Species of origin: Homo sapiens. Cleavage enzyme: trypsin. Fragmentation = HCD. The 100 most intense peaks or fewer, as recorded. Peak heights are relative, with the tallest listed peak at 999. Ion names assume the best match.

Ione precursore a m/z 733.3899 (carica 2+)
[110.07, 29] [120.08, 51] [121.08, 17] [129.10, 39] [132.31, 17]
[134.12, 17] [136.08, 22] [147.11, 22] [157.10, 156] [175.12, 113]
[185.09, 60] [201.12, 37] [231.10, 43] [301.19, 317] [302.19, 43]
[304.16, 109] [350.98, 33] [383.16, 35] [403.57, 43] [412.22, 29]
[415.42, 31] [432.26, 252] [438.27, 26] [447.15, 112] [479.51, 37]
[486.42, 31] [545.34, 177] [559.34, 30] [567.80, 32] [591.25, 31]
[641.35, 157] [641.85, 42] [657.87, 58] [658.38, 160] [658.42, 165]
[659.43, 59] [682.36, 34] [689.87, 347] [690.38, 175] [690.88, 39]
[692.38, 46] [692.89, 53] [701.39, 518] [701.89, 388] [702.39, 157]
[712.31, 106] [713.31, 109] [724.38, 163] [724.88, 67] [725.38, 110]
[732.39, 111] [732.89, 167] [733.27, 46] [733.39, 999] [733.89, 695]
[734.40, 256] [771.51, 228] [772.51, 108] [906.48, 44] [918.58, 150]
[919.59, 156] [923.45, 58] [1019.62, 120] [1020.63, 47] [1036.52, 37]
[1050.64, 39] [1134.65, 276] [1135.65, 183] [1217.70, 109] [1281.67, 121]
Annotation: y1 = 175.12; y2 = 304.16; y3 = 432.26; y4 = 545.34; y5 = 658.42; y6 = 771.51; y7 = 918.58; y8 = 1019.62; y9 = 1134.65; y10 = 1281.67; y10++ = 641.35; y11++ = 689.87; b2 = 185.09; b4 = 447.15; y11-CH4SO++ = 657.87; b4-CH4SO = 383.16; a2 = 157.10; p-CH4SO++ = 701.39; p-H2O++ = 724.38; p++ = 733.39; F immonium = 120.08; y10++ 13C = 641.85; y11++ 13C = 690.38; y11++ 13C2 = 690.88; p-CH4SO++ 13C = 701.89; p-CH4SO++ 13C2 = 702.39; p-H2O++ 13C = 724.88; p-H2O++ 13C2 = 725.38; p++ 13C = 733.89; p++ 13C2 = 734.40; y6 13C = 772.51; y8 13C = 1020.63; y9 13C = 1135.65
Likeliest peptide: SPM[+15.9949]DTFLLIKER (very strong)
PTMs: oxidation on M3 | Chemical formula: C65H108N16O20S | Calculated mass: 1464.7647 Da | Share of listed intensity explained: 75% | From protein: Leukocyte immunoglobulin-like receptor subfamily B member 4 (LILRB4, Q8NHJ6) | Protein positions: 148-159 | Taxon: Homo sapiens | Residues whose order the peaks leave open: none